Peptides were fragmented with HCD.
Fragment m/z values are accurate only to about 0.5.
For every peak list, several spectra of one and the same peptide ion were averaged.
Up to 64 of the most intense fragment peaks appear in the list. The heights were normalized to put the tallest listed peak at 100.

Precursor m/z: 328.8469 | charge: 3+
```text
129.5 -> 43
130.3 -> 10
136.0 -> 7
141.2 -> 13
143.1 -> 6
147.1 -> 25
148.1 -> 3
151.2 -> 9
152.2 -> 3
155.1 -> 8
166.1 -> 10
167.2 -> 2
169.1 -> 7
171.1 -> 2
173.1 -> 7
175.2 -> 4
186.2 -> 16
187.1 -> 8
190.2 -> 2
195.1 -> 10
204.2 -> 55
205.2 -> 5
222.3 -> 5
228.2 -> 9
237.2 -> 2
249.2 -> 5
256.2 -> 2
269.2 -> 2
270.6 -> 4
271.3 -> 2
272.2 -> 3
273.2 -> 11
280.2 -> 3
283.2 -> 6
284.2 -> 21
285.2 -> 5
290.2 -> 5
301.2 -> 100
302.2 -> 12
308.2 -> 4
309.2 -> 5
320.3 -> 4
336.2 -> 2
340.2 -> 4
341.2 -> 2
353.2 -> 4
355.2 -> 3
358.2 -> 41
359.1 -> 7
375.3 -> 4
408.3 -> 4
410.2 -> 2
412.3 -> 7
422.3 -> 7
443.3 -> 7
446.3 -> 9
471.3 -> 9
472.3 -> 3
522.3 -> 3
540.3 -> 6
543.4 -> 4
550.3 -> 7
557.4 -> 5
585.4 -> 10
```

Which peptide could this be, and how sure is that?
* YHGLNVPGK, 0.98

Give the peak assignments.
y1 = 147.1; b2^2 or y3^2 = 151.2; y2-H2O = 186.2; y2 = 204.2; a2 = 273.2; y3 or b2 = 301.2; b3-H2O = 340.2; b3 = 358.2; b3 M+1 = 359.1; b4 = 471.3; b4 M+1 = 472.3; b5 = 585.4

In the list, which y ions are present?
y1 and y2.

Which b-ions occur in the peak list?
b3, b4 and b5.

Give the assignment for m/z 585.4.
Assignment for m/z 585.4: b5, i.e. the first 5 residues (YHGLN), charge 1+.